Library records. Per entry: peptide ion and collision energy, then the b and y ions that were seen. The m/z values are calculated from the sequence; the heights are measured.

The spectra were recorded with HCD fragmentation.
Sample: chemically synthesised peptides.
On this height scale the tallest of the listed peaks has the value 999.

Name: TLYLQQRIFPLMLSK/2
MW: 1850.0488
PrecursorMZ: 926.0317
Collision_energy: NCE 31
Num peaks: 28
147.113 235 y1
215.139 294 b2
234.145 940 y2
347.229 529 y3
378.202 294 b3
452.256 59 b7++
478.269 353 y4
508.798 59 b8++
582.332 176 b9++
630.859 353 b10++
687.401 176 b11++
688.406 705 y6
737.434 59 y12++
752.921 118 b12++
818.966 235 y13++
835.475 176 y7
903.505 176 b7
1016.589 235 b8
1104.660 59 y9
1163.657 999 b9
1232.718 118 y10
1360.777 118 y11
1373.794 294 b11
1473.861 118 y12
1504.834 353 b12
1617.919 235 b13
1636.924 59 y13
1704.951 118 b14

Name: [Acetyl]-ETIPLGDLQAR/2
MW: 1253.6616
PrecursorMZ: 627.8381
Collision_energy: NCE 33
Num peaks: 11
175.119 40 y1
246.156 10 y2
273.108 330 b2
374.215 10 y3
386.192 20 b3
435.246 230 y8++
487.299 120 y4
602.326 20 y5
659.347 180 y6
772.431 90 y7
869.484 999 y8

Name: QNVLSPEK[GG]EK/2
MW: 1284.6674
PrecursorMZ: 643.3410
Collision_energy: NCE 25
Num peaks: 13
147.113 120 y1
243.109 240 b2
276.155 60 y2
342.177 370 b3
455.261 70 b4
472.756 50 y7++
518.293 70 y3
522.290 60 y8++
542.293 60 b5
744.389 909 y5
831.421 999 y6
944.505 689 y7
1043.573 260 y8

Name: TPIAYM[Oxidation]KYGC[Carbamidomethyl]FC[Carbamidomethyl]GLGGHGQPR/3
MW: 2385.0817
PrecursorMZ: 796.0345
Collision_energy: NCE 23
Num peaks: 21
272.172 449 y2
312.192 285 b3
326.170 224 y6++
383.229 428 b4
439.733 265 y9++
457.252 163 y4
519.749 245 y10++
651.332 265 y6
701.809 306 y13++
708.354 693 y7
754.822 184 b12++
783.340 428 y14++
821.423 163 b7
847.388 449 y15++
878.459 510 y9
920.906 224 y16++
965.426 224 b17++
1002.437 836 y17++
1037.956 999 y18++
1057.966 184 b19++
1094.498 469 y19++

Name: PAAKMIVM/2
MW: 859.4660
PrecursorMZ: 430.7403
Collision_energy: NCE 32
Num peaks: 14
150.058 999 y1
169.097 440 b2
240.134 280 b3
249.127 360 y2
250.138 60 b5++
306.681 140 b6++
356.215 50 b7++
368.229 390 b4
499.270 509 b5
612.354 569 b6
621.346 30 y5
692.383 100 y6
711.422 160 b7
763.420 110 y7

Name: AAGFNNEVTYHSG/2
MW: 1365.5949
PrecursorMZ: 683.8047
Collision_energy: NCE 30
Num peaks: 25
143.081 400 b2
163.071 60 y2
200.103 509 b3
300.130 849 y3
347.171 110 b4
453.701 10 y8++
461.214 90 b5
463.194 370 y4
510.723 50 y9++
564.241 999 y5
575.257 60 b6
584.257 60 y10++
602.773 20 b11++
612.768 30 y11++
646.289 30 b12++
648.286 40 y12++
663.310 649 y6
704.300 80 b7
792.352 270 y7
803.368 40 b8
906.395 340 y8
1020.438 500 y9
1167.506 60 y10
1224.528 170 y11
1295.565 10 y12

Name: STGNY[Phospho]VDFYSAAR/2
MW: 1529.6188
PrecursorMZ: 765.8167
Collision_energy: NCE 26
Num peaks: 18
175.119 170 y1
189.087 70 b2
246.156 180 y2
317.193 90 y3
360.151 80 b4
404.225 549 y4
567.289 559 y5
603.181 340 b5
643.266 260 y10++
671.777 779 y11++
702.249 60 b6
714.357 480 y6
722.301 200 y12++
829.384 999 y7
928.452 849 y8
1171.482 410 y9
1285.525 150 y10
1342.546 190 y11

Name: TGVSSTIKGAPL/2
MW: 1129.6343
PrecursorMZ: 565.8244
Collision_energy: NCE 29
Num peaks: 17
132.102 10 y1
159.076 290 b2
229.155 999 y2
258.145 270 b3
345.177 100 b4
485.308 130 y5
486.790 20 y10++
500.277 10 b11++
533.257 10 b6
598.392 110 y6
699.440 110 y7
786.472 240 y8
831.457 50 b9
873.504 669 y9
902.494 549 b10
972.572 40 y10
1029.594 30 y11

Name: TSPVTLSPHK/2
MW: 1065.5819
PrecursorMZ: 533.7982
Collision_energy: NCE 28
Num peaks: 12
147.113 30 y1
189.087 110 b2
284.172 20 y2
381.224 60 y3
385.208 20 b4
439.758 999 y8++
468.257 60 y4
483.274 70 y9++
581.341 60 y5
682.388 330 y6
781.457 80 y7
878.509 210 y8

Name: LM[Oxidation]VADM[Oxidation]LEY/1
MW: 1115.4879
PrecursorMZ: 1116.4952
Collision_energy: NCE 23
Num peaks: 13
261.127 60 b2
360.195 60 b3
424.208 10 y3
431.232 100 b4
546.259 170 b5
571.243 90 y4
686.270 100 y5
693.295 380 b6
757.307 100 y6
806.379 679 b7
856.376 240 y7
935.421 999 b8
1003.411 20 y8

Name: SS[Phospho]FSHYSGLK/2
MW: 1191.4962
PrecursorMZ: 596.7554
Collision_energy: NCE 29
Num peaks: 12
147.113 959 y1
255.038 30 b2
260.197 180 y2
317.218 150 y3
352.690 270 y6++
396.206 310 y7++
404.250 360 y4
469.740 330 y8++
567.314 739 y5
704.373 619 y6
791.405 999 y7
938.473 210 y8